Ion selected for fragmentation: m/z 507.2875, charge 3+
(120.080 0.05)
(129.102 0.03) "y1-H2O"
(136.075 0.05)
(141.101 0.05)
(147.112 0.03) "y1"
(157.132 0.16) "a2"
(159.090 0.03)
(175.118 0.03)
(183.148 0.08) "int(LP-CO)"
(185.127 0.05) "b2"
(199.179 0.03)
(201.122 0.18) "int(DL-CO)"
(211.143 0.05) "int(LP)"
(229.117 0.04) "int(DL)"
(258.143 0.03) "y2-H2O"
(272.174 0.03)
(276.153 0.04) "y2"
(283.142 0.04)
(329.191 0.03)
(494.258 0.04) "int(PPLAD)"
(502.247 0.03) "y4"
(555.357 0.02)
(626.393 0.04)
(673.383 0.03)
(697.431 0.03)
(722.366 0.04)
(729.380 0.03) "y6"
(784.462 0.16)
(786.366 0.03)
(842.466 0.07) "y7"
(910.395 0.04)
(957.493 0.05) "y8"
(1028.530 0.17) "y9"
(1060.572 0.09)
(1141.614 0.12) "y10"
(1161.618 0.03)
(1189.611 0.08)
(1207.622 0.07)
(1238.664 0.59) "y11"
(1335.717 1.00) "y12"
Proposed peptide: ALPPLADLARPEEK
Confidence in the match: firm
Modifications: none
Molecular formula: C68H114N18O21
Calculated mass: 1518.8406 Da
Backbone bonds with an ion: 10 of 13
Observed mass: 1518.841 Da

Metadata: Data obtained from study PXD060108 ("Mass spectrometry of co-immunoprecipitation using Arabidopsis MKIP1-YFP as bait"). The sample is from Arabidopsis thaliana. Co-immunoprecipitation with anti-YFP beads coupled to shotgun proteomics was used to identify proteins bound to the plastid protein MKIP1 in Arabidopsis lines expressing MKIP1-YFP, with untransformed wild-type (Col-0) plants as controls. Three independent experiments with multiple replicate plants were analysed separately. Sample details: strain: Col-0; extract: anti-YFP co-immunoprecipitate. The protease here was trypsin. MS instrument: Q Exactive. The software merged each recognised isotope cluster into one peak at charge 1.